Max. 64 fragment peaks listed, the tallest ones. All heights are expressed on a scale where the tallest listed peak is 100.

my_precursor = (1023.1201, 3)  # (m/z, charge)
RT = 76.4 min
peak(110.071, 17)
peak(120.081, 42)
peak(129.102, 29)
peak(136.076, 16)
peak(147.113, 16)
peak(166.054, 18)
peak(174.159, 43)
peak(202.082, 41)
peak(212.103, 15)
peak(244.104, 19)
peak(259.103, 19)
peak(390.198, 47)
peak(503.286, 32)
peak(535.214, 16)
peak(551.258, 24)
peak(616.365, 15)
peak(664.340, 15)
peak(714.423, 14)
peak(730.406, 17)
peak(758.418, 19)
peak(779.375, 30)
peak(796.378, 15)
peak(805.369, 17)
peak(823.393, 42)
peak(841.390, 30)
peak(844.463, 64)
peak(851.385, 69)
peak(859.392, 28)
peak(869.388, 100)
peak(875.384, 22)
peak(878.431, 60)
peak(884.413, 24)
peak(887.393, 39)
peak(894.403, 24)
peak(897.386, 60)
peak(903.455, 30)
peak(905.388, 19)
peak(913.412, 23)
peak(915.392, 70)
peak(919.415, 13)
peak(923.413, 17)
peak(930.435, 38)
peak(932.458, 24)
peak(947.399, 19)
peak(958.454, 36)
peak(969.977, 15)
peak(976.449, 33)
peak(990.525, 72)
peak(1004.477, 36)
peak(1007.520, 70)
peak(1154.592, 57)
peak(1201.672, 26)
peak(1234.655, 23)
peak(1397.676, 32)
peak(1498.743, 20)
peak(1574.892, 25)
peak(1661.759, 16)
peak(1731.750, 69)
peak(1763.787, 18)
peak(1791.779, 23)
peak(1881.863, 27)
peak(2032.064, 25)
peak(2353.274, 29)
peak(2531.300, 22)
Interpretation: NSGFEGPWGAASNM[Oxidation]FTNEFYNNLLNEK
Assignment confidence: very strong, 98%
Mods: oxidation on M14
Precursor mass error: -2.3 ppm
Explained intensity: 29%
Bonds covered: 15 of 26
Marked peaks: 120.08 -> imm(F), 129.10 -> y1-H2O, 136.08 -> imm(Y), 147.11 -> y1, 202.08 -> b2, 259.10 -> b3, 390.20 -> y3, 503.29 -> y4, 535.21 -> b5, 616.37 -> y5, 730.41 -> y6, 823.39 -> y13²⁺, 844.46 -> y7, 875.38 -> b8, 1007.52 -> y8, 1154.59 -> y9, 1397.68 -> y11, 1498.74 -> y12

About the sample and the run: Cleaved with trypsin.